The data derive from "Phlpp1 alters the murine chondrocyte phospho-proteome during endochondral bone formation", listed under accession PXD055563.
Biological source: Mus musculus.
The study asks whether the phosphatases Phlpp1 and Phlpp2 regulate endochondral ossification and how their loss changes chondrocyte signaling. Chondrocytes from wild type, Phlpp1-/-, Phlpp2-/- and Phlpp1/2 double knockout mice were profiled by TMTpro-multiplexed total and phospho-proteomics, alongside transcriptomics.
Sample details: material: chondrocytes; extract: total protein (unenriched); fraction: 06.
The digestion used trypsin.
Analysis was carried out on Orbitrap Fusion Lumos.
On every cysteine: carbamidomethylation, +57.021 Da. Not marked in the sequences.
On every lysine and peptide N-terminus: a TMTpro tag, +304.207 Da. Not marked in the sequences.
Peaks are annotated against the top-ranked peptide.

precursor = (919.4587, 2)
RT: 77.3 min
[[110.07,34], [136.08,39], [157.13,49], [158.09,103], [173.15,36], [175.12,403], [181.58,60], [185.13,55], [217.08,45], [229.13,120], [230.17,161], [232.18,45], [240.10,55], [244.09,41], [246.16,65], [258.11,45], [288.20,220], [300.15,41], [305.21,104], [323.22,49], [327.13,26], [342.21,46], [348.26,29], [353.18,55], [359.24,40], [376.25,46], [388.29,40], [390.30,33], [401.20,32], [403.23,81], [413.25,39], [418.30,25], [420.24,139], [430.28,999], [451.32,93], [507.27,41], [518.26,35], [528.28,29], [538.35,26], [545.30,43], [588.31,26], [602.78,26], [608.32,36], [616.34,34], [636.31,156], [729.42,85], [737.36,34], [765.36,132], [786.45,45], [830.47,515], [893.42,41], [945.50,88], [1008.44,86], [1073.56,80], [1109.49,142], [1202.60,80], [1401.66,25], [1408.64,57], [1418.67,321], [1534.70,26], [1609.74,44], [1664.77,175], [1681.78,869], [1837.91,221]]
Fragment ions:
y1 175.12
y2 246.16
y3 359.24
y4 430.28
y5 545.30
y6 616.34
y7 729.42
y8 830.47
y9 945.50
y10 1073.56
y11 1202.60
y13 1418.67
b1 420.24
b2 507.27
b3 636.31
b4 765.36
b5 893.42
b6 1008.44
b7 1109.49
b10 1408.64
y1-17 158.09
y2-17 229.13
y3-17 342.21
y4-17 413.25
y5-17 528.28
a3 608.32
a4 737.36
parent 1837.91
int(LA-28) 157.13
int(LA) 185.13
int(SE) 217.08
int(EQ-18) 240.10
int(QD) 244.09
int(EQ) 258.11
int(LAD) 300.15
int(DTLA) 401.20
whole tag 305.21
Putative IDs: {"DSEEQDTLADALAR": 0.99}
PTMs: only the fixed ones
Chemical formula: C69[13C]7H125N19[15N]2O31
Order not fixed by the main ion series: none